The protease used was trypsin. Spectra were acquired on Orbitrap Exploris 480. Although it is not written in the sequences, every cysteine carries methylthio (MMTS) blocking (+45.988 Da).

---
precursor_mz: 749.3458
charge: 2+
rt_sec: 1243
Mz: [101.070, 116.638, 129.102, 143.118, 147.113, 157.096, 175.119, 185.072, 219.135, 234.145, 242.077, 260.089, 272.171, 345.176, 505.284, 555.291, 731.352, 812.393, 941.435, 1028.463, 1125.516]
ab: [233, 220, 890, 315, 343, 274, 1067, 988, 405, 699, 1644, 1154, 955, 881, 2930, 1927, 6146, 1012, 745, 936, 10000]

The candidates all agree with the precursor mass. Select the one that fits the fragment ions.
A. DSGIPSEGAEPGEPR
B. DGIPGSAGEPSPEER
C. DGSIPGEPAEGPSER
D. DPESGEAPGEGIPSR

Answer: A, DSGIPSEGAEPGEPR.

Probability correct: 99%
Peak identities: 1125.516 y_11; 555.291 y_5; 242.077 b_3-H2O; 260.089 b_3; 175.119 y_1; 812.393 y_8; 272.171 y_2; 1028.463 y_10; 941.435 y_9